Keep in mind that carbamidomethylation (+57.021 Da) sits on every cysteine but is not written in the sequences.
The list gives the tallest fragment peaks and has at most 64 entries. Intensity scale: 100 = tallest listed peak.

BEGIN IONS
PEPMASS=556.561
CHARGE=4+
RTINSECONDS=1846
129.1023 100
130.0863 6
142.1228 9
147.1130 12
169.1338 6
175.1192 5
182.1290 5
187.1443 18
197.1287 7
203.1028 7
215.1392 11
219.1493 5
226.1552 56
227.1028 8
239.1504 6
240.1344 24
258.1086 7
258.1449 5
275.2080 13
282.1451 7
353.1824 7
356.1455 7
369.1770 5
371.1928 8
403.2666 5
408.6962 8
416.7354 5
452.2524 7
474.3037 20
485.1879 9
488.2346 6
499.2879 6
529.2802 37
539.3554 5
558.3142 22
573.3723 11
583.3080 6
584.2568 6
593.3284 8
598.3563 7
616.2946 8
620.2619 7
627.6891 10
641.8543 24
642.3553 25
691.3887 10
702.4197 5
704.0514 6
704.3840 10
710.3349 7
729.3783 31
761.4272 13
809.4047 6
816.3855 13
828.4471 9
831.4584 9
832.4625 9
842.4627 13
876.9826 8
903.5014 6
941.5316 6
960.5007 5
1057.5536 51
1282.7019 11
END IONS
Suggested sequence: LTEKEQIVPKPEEEVAQKK
ID confidence: 99%
Mods: none; Monoisotopic mass: 2222.2158 Da; Explained intensity: 77%; Backbone bonds with an ion: 15 of 18; Precursor neutral mass: 2222.215 Da; Stretches of unproven order: E3-Q6
Ions assigned: 129.10: y1-18, 130.09: y1-17, 147.11: y1, 187.14: a2, 197.13: b2-18, 215.14: b2, 226.16: int. PK, 227.10: int. PE, 240.13: int. EK-18, 258.11: int. EQ, 258.14: int. EK, 275.21: y2, 353.18: int. EQI-18, 356.15: int. PEE, 371.19: int. EQI, 403.27: y3, 452.25: int. PKPE, 474.30: y4, 485.19: int. PEEE, 488.23: int. TEKE, 499.29: int. KEQI, 529.28: y9(2+), 573.37: y5, 583.31: b5-18, 584.26: int. PEEEV, 593.33: y10(2+), 641.85: y11(2+), 642.36: y11(2+) iso1, 691.39: y12(2+), 702.42: y6, 704.05: y18(3+), 704.38: y18(3+) iso1, 710.33: int. PKPEEE, 729.38: b6, 831.46: y7, 832.46: y7 iso1, 842.46: b7, 941.53: b8, 960.50: y8, 1057.55: y9, 1282.70: y11

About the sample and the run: Sample source (organism): Homo sapiens. Conditions of this sample: clinical group: histologically normal; time: fetal; material: liver; extract: basic reversed-phase peptide fractionation; method: basic reversed-phase fractionation, LTQ Orbitrap Elite; fraction: 35. Fragment ions were generated by HCD.